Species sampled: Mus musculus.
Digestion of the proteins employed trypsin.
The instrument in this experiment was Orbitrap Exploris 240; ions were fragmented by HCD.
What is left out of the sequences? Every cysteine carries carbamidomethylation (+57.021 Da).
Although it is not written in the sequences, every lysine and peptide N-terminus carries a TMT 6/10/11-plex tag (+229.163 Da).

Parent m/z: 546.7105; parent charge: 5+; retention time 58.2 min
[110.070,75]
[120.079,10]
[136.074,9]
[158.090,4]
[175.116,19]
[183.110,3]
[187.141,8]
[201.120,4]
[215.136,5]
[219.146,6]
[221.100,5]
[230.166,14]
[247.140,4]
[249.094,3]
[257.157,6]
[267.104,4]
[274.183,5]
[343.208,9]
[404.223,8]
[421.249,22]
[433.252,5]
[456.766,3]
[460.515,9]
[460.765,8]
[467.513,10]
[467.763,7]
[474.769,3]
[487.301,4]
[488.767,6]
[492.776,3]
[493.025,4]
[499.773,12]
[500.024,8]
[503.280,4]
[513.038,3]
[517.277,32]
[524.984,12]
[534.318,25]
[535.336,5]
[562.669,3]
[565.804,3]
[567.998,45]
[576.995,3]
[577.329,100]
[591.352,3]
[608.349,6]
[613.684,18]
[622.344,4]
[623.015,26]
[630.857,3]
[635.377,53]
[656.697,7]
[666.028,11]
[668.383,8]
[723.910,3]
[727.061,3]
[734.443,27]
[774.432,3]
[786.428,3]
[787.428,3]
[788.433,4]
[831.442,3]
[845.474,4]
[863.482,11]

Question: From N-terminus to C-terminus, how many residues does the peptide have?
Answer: Residues: 19.

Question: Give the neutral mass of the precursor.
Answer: Taking the proton mass 1.00728 off the m/z and then multiplying by 5 gives 2728.516 Da.

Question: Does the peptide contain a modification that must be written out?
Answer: No, none.

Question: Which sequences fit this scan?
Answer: AIRDYQGPLKEHEVTIFVR - 0.99

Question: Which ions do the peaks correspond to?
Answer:
| m/z | ion |
|---|---|
| 110.070 | imm H |
| 120.079 | imm F |
| 136.074 | imm Y |
| 158.090 | y1-NH3 |
| 175.116 | y1 |
| 183.110 | int VT-H2O |
| 187.141 | int TI-CO |
| 201.120 | int VT |
| 215.136 | int TI |
| 219.146 | int FV-CO |
| 230.166 | intact tag |
| 247.140 | int FV |
| 249.094 | int EH-H2O |
| 257.157 | y2-NH3 |
| 267.104 | int EH |
| 274.183 | y2 |
| 343.208 | b4++ |
| 404.223 | y3-NH3 |
| 421.249 | y3 |
| 487.301 | int KE |
| 488.767 | b6++ |
| 517.277 | b7++ |
| 534.318 | b10+++ |
| 565.804 | b8++ |
| 577.329 | b11+++ |
| 622.344 | b9++ |
| 623.015 | b12+++ |
| 635.377 | y5 |
| 666.028 | b13+++ |
| 668.383 | b4-NH3 |
| 734.443 | y6 |
| 831.442 | b5-NH3 |
| 845.474 | y7-H2O |
| 863.482 | y7 |

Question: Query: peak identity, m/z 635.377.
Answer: It is y5 at m/z 635.377: the last 5 residues (TIFVR), charge 1+.

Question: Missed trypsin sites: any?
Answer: 2: after R3 and K10.